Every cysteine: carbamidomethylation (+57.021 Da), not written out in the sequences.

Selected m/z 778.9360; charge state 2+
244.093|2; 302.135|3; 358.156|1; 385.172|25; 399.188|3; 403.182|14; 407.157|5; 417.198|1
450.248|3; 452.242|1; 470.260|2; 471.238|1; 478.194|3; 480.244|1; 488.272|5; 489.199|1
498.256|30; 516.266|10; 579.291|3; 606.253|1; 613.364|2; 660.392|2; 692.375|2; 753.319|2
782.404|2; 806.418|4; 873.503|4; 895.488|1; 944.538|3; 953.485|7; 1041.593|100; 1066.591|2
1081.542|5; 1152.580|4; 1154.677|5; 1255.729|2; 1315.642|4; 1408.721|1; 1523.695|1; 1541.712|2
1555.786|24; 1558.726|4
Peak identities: 660.392 is y6, 873.503 is y9, 944.538 is y10, 1041.593 is y11, 1154.677 is y12, 1255.729 is y13, 302.135 is b3, 403.182 is b4, 516.266 is b5, 385.172 is b4-H2O, 498.256 is b5-H2O, 488.272 is a5
Plausible peptides:
1. SDVTIPAGGVATIDIK, 0.90
Chemical formula: C68H117N17O24; Monoisotopic mass: 1555.8457 Da; Error: +7.5 ppm; Explained intensity: 68%; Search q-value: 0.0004; Precursor neutral mass: 1555.857 Da; Peptide ends: one end was not made by the enzyme; Stretches of unproven order: S1-V3, G8-V10, A11-K16

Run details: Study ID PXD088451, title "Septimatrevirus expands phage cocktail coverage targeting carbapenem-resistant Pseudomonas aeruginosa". The digest was prepared with trypsin. Acquisition instrument: timsTOF HT.